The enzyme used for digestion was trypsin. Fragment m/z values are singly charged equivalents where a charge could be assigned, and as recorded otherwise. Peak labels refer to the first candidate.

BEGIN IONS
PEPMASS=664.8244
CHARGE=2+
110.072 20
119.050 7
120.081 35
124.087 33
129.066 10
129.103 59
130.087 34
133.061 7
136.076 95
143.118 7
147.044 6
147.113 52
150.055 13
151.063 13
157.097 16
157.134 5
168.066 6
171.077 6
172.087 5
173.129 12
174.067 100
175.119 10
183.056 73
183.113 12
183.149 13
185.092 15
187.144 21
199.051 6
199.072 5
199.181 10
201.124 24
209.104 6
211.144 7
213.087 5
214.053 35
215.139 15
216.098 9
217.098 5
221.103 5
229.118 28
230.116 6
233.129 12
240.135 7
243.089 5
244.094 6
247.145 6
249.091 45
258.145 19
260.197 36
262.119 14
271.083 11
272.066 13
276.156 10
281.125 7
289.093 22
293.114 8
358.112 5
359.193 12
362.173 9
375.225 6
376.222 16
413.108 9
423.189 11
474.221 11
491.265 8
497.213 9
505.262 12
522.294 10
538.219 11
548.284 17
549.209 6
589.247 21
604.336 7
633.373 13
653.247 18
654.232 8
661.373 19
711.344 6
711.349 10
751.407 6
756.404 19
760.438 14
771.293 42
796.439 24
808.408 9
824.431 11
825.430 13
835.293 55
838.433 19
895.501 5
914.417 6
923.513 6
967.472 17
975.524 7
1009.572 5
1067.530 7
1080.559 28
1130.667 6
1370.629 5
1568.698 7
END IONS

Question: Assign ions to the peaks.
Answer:
m/z 147.113: y1 +K
m/z 376.222: y3 +TQ
m/z 505.262: y4 +E
m/z 604.336: y5 +V
m/z 751.407: y6 +F
m/z 838.433: y7 +S
m/z 967.472: y8 +E
m/z 1080.559: y9 +L
m/z 249.091: b2 +TM(ox)
m/z 362.173: b3 +L
m/z 129.103: y1-H2O
m/z 130.087: y1-NH3
m/z 258.145: y2-NH3
m/z 359.193: y3-NH3
m/z 185.092: b2-CH4SO
m/z 120.081: imm F

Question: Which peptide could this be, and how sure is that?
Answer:
1. TM(ox)LESFVETQK | 99%

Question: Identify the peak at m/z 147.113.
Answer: m/z: 147.113 | Ion: y1 | Description: the last residue (K), charge 1+

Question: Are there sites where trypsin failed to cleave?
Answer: None were missed.

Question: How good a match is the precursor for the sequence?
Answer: Theoretical m/z 664.8238; mass error +1.0 ppm.

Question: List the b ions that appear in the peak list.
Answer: b2 and b3.